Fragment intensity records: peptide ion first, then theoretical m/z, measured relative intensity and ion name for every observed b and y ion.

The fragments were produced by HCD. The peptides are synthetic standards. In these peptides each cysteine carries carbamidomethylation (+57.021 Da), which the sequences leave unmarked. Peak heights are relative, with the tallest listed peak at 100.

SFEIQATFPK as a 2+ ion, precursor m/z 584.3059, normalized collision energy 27
mz = 933.504; ab = 100; assignment = y8
mz = 924.446; ab = 85; assignment = b8
mz = 235.108; ab = 79; assignment = b2
mz = 804.461; ab = 67; assignment = y7
mz = 691.377; ab = 58; assignment = y6
mz = 364.150; ab = 56; assignment = b3
mz = 244.166; ab = 45; assignment = y2
mz = 147.113; ab = 37; assignment = y1
mz = 563.319; ab = 35; assignment = y5
mz = 391.234; ab = 23; assignment = y3
mz = 492.282; ab = 14; assignment = y4
mz = 346.192; ab = 9; assignment = y6 2+
mz = 477.234; ab = 9; assignment = b4

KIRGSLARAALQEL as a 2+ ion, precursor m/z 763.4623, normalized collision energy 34
mz = 697.915; ab = 100; assignment = b13 2+
mz = 1128.637; ab = 100; assignment = y11
mz = 398.287; ab = 33; assignment = b3
mz = 633.394; ab = 33; assignment = b12 2+
mz = 642.873; ab = 33; assignment = y12 2+

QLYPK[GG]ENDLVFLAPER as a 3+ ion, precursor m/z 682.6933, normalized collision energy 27
mz = 732.404; ab = 100; assignment = y6
mz = 472.251; ab = 47; assignment = y4
mz = 585.336; ab = 45; assignment = y5
mz = 831.472; ab = 33; assignment = y7
mz = 401.214; ab = 27; assignment = y3
mz = 821.433; ab = 25; assignment = y13 2+
mz = 242.150; ab = 16; assignment = b2
mz = 405.213; ab = 15; assignment = b3
mz = 902.965; ab = 15; assignment = y14 2+
mz = 175.119; ab = 6; assignment = y1
mz = 366.706; ab = 5; assignment = y6 2+
mz = 944.556; ab = 5; assignment = y8
mz = 608.304; ab = 2; assignment = b9 2+
mz = 657.838; ab = 2; assignment = b10 2+
mz = 1059.583; ab = 2; assignment = y9
mz = 1215.600; ab = 2; assignment = b9
mz = 1302.669; ab = 2; assignment = y11
mz = 1314.669; ab = 2; assignment = b10
mz = 502.266; ab = 1; assignment = b4
mz = 731.372; ab = 1; assignment = b11 2+